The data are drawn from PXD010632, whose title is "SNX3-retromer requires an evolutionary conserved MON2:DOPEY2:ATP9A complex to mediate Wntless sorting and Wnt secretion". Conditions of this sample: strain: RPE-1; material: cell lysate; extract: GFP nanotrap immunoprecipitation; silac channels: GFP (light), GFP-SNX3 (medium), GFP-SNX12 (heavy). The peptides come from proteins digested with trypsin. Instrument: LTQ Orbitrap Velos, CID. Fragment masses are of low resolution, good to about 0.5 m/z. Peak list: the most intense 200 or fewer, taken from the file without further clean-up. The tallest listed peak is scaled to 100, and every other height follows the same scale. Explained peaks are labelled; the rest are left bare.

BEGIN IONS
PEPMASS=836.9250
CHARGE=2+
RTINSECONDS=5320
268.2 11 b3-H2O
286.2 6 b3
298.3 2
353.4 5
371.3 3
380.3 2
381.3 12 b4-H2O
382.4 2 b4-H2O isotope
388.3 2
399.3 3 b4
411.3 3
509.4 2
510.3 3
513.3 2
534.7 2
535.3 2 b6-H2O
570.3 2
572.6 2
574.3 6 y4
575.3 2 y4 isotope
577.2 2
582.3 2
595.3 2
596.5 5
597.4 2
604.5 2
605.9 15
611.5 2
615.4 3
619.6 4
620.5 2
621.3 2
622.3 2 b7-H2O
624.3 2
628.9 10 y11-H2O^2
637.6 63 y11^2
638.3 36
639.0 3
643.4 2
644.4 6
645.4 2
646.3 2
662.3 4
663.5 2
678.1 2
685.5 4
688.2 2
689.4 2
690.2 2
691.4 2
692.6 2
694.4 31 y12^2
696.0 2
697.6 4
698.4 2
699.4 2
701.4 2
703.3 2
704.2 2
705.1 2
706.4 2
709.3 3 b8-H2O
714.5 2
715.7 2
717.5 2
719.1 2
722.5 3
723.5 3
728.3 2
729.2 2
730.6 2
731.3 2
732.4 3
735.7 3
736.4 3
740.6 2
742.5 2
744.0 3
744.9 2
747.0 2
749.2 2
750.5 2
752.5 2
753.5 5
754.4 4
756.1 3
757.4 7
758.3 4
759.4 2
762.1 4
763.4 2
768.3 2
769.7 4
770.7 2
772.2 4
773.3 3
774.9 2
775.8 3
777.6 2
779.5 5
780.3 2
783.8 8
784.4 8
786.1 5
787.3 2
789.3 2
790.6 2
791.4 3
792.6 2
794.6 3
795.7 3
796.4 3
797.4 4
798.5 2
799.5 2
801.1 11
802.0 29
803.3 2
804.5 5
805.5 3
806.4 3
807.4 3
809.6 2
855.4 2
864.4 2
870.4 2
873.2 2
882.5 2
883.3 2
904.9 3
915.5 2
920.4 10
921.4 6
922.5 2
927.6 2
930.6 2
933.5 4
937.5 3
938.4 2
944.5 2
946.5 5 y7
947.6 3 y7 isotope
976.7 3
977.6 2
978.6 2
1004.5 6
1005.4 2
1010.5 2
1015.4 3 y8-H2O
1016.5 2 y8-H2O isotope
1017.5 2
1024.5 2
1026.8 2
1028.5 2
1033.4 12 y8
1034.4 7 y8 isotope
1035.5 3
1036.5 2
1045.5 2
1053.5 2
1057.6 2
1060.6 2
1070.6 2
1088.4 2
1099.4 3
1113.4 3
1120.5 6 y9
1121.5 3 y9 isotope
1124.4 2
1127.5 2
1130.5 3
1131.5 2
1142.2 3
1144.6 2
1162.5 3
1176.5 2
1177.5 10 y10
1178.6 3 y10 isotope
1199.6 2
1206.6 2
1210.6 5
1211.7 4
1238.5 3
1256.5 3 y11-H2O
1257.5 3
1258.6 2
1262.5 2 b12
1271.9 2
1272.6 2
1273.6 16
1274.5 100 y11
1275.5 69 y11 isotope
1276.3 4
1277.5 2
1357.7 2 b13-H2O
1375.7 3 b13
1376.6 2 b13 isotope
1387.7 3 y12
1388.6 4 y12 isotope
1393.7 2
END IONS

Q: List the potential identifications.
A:
#1 ALTLPGSSENEYIM(+15.99)K(+4.03)	very high

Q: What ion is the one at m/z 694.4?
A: m/z: 694.4 | Ion: y12^2 | Description: the last 12 residues (LPGSSENEYIMK), charge 2+

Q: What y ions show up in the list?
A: y4, y7, y8, y9, y10, y11 and y12.